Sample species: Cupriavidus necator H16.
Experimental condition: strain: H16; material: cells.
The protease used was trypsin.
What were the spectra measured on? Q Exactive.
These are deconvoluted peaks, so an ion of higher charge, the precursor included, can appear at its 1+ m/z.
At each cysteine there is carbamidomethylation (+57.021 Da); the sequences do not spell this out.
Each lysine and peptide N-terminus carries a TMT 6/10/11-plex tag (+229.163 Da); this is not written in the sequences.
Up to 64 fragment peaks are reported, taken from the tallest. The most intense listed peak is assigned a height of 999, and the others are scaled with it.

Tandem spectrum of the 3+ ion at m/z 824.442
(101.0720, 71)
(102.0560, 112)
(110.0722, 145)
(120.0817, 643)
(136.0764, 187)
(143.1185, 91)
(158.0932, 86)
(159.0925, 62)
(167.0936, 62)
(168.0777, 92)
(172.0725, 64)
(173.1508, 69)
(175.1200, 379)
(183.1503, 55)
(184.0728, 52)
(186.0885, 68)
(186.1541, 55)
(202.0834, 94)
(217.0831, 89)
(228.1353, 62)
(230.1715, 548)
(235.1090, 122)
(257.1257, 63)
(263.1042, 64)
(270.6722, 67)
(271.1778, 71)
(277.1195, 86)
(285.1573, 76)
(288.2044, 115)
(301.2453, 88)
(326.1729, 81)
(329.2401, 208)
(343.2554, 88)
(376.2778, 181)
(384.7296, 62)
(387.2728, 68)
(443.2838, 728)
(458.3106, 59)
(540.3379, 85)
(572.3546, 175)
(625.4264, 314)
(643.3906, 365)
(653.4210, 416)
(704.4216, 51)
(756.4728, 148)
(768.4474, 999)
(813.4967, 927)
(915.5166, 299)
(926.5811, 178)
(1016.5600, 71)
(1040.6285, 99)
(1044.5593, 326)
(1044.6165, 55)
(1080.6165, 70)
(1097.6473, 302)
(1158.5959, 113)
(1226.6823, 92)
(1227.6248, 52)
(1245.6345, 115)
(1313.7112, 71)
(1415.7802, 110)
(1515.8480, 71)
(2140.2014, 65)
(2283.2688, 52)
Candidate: VNPIDFENSEGNLGLANAVLR
Certainty: secure, 99%
Formula: C105[13C]4H176N29[15N]O35
Share of listed intensity explained: 85%
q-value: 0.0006
Protein's organism: Cupriavidus necator
Order not shown by the fragments: none
Peak labels: immonium E 102.0560; immonium F 120.0817; y1-NH3 158.0932; int(GN) 172.0725; y1 175.1200; int(NS-H2O) 184.0728; int(AN) 186.0885; int(NS) 202.0834; int(SE) 217.0831; int(NL) 228.1353; cleaved tag 230.1715; int(DF-CO) 235.1090; int(ANA) 257.1257; int(DF) 263.1042; y2-NH3 271.1778; int(FE) 277.1195; int(GNL) 285.1573; y2 288.2044; a1 301.2453; int(PID) 326.1729; b1 329.2401; y3 387.2728; b2 443.2838; y4 458.3106; b3 540.3379; y5 572.3546; a4 625.4264; y6 643.3906; b4 653.4210; y7 756.4728; b5 768.4474; y8 813.4967; b6 915.5166; y9 926.5811; a7 1016.5600; y10 1040.6285; b7 1044.5593; y11-NH3 1080.6165; y11 1097.6473; b8 1158.5959; y12 1226.6823; b9-H2O 1227.6248; b9 1245.6345; y13 1313.7112